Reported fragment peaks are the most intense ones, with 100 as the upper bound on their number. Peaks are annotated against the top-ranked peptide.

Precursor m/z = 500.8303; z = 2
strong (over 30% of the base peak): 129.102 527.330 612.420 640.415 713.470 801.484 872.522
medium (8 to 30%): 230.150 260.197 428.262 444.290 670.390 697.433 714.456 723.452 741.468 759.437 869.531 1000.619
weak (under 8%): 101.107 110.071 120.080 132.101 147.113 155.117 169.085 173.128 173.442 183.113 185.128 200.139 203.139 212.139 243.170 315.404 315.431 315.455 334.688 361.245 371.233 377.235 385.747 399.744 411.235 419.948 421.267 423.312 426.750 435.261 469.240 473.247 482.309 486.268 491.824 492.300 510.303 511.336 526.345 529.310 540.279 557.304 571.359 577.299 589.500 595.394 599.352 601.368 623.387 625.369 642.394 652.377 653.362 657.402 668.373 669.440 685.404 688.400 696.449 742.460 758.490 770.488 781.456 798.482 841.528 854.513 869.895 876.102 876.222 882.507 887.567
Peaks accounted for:
101.107  imm(K)
132.101  y1
243.170  y2-NH3
260.197  y2
361.245  y3
411.235  b4-NH3
428.262  b4
491.824  p-H2O++
510.303  b5-NH3
527.330  b5
612.420  a6
623.387  b6-NH3
640.415  b6
713.470  a7
723.452  b7-H2O
741.468  b7
Candidate: RTIGVITKL
Probability correct: 0.99
Formula: C45H85N13O12
Monoisotopic mass: 999.6441 Da
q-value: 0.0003
Order not fixed by the main ion series: R1-G4

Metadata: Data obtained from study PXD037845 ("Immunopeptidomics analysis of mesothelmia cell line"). Sample from Homo sapiens. These are peptides measured without any protease digest. Instrument used: Orbitrap Fusion.